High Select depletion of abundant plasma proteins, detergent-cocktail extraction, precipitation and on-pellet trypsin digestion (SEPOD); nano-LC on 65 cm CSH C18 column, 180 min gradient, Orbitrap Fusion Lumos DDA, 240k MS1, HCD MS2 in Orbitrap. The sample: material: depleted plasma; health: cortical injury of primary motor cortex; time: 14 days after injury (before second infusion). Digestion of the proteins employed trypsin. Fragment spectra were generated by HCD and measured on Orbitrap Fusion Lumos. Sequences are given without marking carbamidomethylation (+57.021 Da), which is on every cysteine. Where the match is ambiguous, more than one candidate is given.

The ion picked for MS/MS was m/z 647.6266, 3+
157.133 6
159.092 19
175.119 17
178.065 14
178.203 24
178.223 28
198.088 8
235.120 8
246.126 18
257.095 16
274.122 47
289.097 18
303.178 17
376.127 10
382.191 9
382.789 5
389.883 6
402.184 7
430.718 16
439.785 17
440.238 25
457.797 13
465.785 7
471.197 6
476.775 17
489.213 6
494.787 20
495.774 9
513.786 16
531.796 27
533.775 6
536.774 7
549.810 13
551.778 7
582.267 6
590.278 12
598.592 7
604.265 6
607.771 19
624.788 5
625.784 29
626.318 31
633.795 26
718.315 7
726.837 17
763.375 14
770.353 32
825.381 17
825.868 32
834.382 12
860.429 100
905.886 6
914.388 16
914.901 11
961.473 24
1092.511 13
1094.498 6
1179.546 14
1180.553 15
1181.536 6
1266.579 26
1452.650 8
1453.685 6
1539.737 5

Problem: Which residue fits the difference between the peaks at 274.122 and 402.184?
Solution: Here the gap is 128.062, a match for glutamine (Q) with its residue mass of 128.059.

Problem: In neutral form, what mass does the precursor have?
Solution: 1939.858 Da, where the mass equals 3 times (m/z − 1.00728).

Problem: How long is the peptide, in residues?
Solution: The peptide is 15 residues long.

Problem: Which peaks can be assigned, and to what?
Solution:
159.092  immonium W
175.119  y1+
235.120  internal-PH
246.126  a2+
274.122  b2+
289.097  internal-CQ
303.178  y2+
376.127  internal-CQS
382.191  y5++
402.184  b3+
430.718  y6++
440.238  y3+
471.197  b4-H2O+
489.213  b4+
590.278  y9++
624.788  y10-H2O++
626.318  y4+
633.795  y10++
718.315  y11-NH3++
726.837  y11++
763.375  y5+
770.353  y12++
825.381  y13-H2O++
825.868  y13-NH3++
834.382  y13++
860.429  y6+
905.886  y14-NH3++
914.388  y14++
961.473  y7+
1092.511  y8+
1179.546  y9+
1180.553  y9+ M+1
1266.579  y10+
1452.650  y11+

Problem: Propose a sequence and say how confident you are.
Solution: ICQSWSSMTPHWHQR
Confidence: 0.99

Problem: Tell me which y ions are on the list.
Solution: y1, y2, y3, y4, y5, y6, y7, y8, y9, y10, y11, y12, y13 and y14.

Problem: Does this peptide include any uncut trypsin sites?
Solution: It has none.

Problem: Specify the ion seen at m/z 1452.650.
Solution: m/z 1452.650, ion y11+, the last 11 residues (WSSMTPHWHQR), charge 1+.

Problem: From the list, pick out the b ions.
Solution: b2, b3 and b4.